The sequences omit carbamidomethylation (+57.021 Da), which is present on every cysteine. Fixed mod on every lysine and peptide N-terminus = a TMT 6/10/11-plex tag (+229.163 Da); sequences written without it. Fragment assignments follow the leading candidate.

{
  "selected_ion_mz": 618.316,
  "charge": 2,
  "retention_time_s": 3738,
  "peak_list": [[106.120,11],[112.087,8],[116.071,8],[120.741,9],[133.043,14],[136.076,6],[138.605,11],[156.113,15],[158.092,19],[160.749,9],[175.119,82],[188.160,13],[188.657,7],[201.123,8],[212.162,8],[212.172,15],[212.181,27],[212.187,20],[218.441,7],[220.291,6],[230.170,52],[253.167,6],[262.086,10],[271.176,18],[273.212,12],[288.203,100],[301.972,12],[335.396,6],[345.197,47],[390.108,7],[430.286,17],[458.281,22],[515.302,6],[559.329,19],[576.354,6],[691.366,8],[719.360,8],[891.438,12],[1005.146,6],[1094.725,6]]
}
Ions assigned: 175.12 is y1; 288.20 is y2; 891.44 is y7; 345.20 is b1; 458.28 is b2; 559.33 is b3; 719.36 is b4; 158.09 is y1-NH3; 271.18 is y2-NH3; 430.29 is a2; 691.37 is a4; 262.09 is internal TC; 390.11 is internal CND; 112.09 is imm(R-NH3); 133.04 is imm(C(cam)); 230.17 is tag ion
Possible sequences:
- DLTCNDLR - 99%
Modified residues: only the fixed ones
Molecular formula: C47[13C]4H87N14[15N]O18S
Explained intensity: 65%
Bonds covered: 6 of 7
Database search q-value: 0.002
Taxon: Drosophila melanogaster
Order taken from the database: N5-D6

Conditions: The sample was taken from Drosophila melanogaster. Experimental condition: material: whole embryos; time: 3-5 h after egg laying (post-MZT); extract: iPOND streptavidin pull-down of EdU-labelled nascent chromatin; multiplexed conditions: EdU pulse and thymidine chase replicates. The digestion used trypsin. Fragmentation: HCD.